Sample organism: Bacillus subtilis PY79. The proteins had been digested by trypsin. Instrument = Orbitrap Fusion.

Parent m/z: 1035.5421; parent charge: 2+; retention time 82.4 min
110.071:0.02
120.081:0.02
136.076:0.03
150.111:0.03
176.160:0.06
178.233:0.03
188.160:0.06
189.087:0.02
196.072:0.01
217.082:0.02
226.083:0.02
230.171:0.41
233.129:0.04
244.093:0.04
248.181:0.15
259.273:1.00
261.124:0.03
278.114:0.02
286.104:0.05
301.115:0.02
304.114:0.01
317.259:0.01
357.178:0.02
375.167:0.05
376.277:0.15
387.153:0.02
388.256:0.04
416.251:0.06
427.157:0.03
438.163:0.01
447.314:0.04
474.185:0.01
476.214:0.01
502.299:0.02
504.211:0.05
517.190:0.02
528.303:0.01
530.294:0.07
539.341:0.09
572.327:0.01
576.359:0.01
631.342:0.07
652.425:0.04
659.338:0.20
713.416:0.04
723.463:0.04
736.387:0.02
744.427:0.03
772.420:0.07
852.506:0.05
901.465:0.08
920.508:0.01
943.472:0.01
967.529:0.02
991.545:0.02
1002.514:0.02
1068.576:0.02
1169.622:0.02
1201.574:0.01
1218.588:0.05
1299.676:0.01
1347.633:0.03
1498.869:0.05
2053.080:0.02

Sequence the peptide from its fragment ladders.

Neutral precursor mass: 2069.070 Da, from m/z 1035.5421 at charge 2+.

With water plus a proton (19.018) as the starting point, the y ladder from the C-terminus reads:
y1 376.277: +357.259 = K(+229.16)
y2 539.341: +163.064 = Y
y3 652.425: +113.084 = L/I
y4 723.463: +71.038 = A
y5 852.506: +129.043 = E
y6 967.529: +115.023 = D
y7 1068.576: +101.047 = T
y8 1169.622: +101.046 = T
Gap between the last y ion and the whole peptide (MH+): 900.45 = an unread stretch

b series, read from the N-terminus, starting from a proton (1.007):
b1 416.251: +415.244 = W with the terminal +229.16
b2 530.294: +114.043 = N
b3 659.338: +129.044 = E
b4 772.420: +113.082 = L/I
b5 901.465: +129.045 = E
b6 1002.514: +101.049 = T
b8 1218.588: +216.074 = a gap that could be D + T, or E + S
b9 1347.633: +129.045 = E

For the matched peptide, [TMT6plex]-WNEIETTDEALYK[TMT6plex], the calculated mass is 2069.072 Da. The masses do not tell L from I, so that choice is not read from the ladders.

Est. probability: 99%
Labelled peaks:
- imm(Y), 136.08
- intact tag, 230.17
- int. NEI, 357.18
- y1, 376.28
- a1, 388.26
- b1, 416.25
- a2, 502.30
- b2, 530.29
- y2, 539.34
- a3, 631.34
- y3, 652.43
- b3, 659.34
- y4, 723.46
- a4, 744.43
- b4, 772.42
- y5, 852.51
- b5, 901.47
- y6, 967.53
- b6, 1002.51
- y7, 1068.58
- y8, 1169.62
- b8, 1218.59
- b9, 1347.63